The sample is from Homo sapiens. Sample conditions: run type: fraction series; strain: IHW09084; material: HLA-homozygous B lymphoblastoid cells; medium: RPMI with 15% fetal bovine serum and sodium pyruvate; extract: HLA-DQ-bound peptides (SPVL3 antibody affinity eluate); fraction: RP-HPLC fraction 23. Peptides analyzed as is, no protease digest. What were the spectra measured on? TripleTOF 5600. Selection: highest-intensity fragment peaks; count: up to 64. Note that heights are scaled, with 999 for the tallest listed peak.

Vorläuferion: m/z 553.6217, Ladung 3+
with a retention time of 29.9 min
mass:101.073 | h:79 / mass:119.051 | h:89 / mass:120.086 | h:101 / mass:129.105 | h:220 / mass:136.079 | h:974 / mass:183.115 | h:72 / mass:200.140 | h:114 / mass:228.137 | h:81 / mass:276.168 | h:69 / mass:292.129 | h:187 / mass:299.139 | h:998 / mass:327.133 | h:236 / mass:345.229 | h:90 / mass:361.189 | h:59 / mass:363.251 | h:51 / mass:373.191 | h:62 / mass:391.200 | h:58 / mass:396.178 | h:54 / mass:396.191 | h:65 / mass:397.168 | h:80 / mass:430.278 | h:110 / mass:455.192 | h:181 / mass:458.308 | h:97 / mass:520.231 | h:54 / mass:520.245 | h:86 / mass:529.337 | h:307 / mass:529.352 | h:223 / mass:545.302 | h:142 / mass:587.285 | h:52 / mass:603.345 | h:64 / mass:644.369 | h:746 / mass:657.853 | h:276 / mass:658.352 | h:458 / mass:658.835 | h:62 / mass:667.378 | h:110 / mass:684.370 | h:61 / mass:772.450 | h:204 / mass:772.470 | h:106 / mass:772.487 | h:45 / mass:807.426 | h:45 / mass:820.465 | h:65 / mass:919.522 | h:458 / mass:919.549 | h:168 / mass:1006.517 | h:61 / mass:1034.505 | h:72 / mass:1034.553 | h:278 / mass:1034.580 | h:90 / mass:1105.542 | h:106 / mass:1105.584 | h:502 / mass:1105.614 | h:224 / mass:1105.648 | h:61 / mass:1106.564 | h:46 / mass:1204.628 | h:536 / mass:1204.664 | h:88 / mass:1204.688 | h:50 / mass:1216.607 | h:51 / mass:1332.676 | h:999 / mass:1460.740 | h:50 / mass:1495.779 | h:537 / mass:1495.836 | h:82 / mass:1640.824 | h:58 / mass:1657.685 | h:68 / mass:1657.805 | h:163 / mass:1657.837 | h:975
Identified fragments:
a2	299.139
b2	327.133
y3	345.229
int. YQV	391.200
b3	455.192
y4	458.308
y5	529.352
y6	644.369
y12-H2O++	657.853
y12-NH3++	658.352
y7	772.470
y8	919.549
y9	1034.553
y10	1105.614
y11	1204.664
y13	1495.779
Putative peptide: YYQVADFKDALARV
Assignment confidence: 99%
Other contenders: none found
Mods: none; Calculated monoisotopic mass: 1657.8464 Da; Precursor error: -1.9 ppm; Matched intensity: 37%; Backbone bonds with an ion: 11 of 13; Organism: Homo sapiens; Observed mass: 1657.843 Da